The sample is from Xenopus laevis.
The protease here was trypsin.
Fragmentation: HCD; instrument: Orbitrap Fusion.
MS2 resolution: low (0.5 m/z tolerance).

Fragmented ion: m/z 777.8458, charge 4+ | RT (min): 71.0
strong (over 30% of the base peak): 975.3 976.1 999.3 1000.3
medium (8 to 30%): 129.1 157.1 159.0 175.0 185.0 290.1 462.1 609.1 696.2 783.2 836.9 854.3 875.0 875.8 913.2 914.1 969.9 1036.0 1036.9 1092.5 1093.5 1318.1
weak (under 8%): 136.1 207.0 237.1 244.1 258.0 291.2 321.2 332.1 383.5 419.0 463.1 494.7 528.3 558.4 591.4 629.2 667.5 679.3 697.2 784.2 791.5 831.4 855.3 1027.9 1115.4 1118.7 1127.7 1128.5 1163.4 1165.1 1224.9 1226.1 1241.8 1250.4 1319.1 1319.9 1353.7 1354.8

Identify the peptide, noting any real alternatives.
IAWDDEETREGFRFSSQEAASSFGDDR
Reliability: almost certain
Alternatives: none

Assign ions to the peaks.
999.3 is y26 3+, 975.3 is y25 3+, 157.1 is a2, 290.1 is y2, 1092.5 is b18 2+, 159.0 is imm W, 783.2 is y7, 185.0 is b2, 462.1 is y4, 175.0 is y1, 875.0 is y23 3+, 609.1 is y5, 854.3 is y8, 696.2 is y6, 836.9 is y22 3+, 1027.9 is b17 2+, 1128.5 is b19 2+, 855.3 is y8 M+1, 784.2 is y7 M+1, 1163.4 is b20 2+

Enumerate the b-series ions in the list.
b2, b17, b18, b19 and b20.

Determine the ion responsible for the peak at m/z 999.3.
m/z 999.3 is due to y26 3+, that is, the last 26 residues (AWDDEETREGFRFSSQEAASSFGDDR), charge 3+.

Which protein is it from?
Propionyl-CoA carboxylase alpha chain, mitochondrial (pcca.L, A0A1L8HH71), residues 227 to 253.

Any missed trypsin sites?
2, after R9 and R13.